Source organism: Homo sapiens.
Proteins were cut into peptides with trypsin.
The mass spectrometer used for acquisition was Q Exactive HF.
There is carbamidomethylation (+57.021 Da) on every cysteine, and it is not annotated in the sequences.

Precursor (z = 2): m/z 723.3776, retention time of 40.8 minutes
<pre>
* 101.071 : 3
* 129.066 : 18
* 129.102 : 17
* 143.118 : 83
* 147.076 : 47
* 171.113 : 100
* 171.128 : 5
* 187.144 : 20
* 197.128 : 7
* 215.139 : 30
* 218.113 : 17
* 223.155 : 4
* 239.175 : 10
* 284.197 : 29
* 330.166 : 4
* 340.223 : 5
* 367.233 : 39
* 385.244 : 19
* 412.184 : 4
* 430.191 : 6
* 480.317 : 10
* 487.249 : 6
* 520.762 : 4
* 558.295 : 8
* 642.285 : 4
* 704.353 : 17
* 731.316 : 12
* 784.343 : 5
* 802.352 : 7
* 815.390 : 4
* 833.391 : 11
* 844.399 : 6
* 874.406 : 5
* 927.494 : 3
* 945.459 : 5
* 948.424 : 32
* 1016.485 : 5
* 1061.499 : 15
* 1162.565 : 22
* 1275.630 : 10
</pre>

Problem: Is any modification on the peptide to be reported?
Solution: No, none to report.

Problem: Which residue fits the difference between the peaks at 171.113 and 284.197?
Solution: The observed gap, 113.084, agrees with the residue mass of leucine or isoleucine (L/I), 113.084.

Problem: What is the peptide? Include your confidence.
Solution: {"AVLTIDEKGTEAAGA": "confident, 99%"}

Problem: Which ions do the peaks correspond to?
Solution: 129.066 (y(2)-H2O); 143.118 (a(2)); 147.076 (y(2)); 171.113 (b(2)); 187.144 (int LT-CO); 197.128 (int LT-H2O); 215.139 (int LT); 218.113 (y(3)); 284.197 (b(3)); 330.166 (int TID); 367.233 (b(4)-H2O); 385.244 (b(4)); 430.191 (int DEKG); 480.317 (b(5)-H2O); 704.353 (y(8)); 815.390 (y(9)-H2O); 833.391 (y(9)); 948.424 (y(10)); 1061.499 (y(11)); 1162.565 (y(12)); 1275.630 (y(13))